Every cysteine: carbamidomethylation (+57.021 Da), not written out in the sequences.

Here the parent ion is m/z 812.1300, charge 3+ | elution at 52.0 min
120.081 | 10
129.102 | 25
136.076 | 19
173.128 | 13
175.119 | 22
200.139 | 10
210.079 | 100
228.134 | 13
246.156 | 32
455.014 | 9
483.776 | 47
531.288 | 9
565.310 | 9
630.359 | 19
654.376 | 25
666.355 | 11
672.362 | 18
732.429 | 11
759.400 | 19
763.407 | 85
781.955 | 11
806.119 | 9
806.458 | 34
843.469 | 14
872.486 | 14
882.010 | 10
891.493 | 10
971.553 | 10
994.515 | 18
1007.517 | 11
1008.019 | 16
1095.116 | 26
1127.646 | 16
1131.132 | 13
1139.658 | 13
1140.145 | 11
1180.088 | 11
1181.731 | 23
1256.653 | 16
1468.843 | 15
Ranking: {"RLLSRPQDVLEGVVLSPSLEAR": "highly likely, 90%"}
Modified residues: none
Chemical formula: C106H184N32O33
Calculated monoisotopic mass: 2433.3704 Da
Stretches of unproven order: L2-D8, V9-E11, G12-V13, P17-E20
Labelled peaks:
120.081 | 10 = none
129.102 | 25 = none
136.076 | 19 = none
173.128 | 13 = none
175.119 | 22 = y1
200.139 | 10 = none
210.079 | 100 = none
228.134 | 13 = none
246.156 | 32 = y2
455.014 | 9 = none
483.776 | 47 = b8^2
531.288 | 9 = none
565.310 | 9 = none
630.359 | 19 = none
654.376 | 25 = b11^2
666.355 | 11 = none
672.362 | 18 = y6
732.429 | 11 = b13^2
759.400 | 19 = y7
763.407 | 85 = none
781.955 | 11 = b14^2
806.119 | 9 = precursor-H2O^3
806.458 | 34 = precursor-NH3^3
843.469 | 14 = none
872.486 | 14 = y8
882.010 | 10 = b16^2
891.493 | 10 = none
971.553 | 10 = y9
994.515 | 18 = none
1007.517 | 11 = none
1008.019 | 16 = none
1095.116 | 26 = b20^2
1127.646 | 16 = y11
1131.132 | 13 = y21-NH3^2
1139.658 | 13 = y21^2
1140.145 | 11 = none
1180.088 | 11 = none
1181.731 | 23 = none
1256.653 | 16 = none
1468.843 | 15 = y14

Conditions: The sample material stems from Homo sapiens. Cleaved with trypsin. The fragmentation method was HCD.